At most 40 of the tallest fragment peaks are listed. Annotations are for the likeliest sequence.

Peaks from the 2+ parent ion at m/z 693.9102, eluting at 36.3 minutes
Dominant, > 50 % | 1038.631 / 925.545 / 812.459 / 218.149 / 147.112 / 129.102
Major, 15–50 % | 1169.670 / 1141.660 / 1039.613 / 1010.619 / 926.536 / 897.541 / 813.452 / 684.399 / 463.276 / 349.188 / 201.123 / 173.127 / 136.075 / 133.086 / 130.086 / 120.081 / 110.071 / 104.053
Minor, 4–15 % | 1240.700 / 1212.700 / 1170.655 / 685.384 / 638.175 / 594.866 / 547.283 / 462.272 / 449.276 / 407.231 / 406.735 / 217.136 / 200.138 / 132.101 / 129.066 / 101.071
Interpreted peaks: 101.071: immonium Q; 104.053: immonium M; 129.102: y1-H2O; 130.086: y1-NH3; 147.112: y1; 173.127: a2; 200.138: y2-H2O; 201.123: b2; 218.149: y2; 349.188: y3; 406.735: b7 2+; 462.272: y4; 463.276: b8 2+; 684.399: b6; 812.459: b7; 925.545: b8; 1038.631: b9; 1169.670: b10; 1240.700: b11
Potential peptides:
1. TVLRVDQIIMAK - 99%
Modified residues: none
Molecular formula: C61H111N17O17S
Calculated monoisotopic mass: 1385.8065 Da
Precursor error: -0.4 ppm
Intensity explained: 69%
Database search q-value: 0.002
Protein's organism: Homo sapiens

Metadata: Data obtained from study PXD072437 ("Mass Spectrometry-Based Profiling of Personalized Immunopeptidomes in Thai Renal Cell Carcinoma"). This one is from Homo sapiens. Sample details: material: kidney tumour tissue; clinical group: renal cell carcinoma; extract: HLA class I immunopeptides (W6/32 immunoprecipitation); fraction: 5. Proteolytic digestion was not part of the sample preparation. Acquired on Q Exactive HF.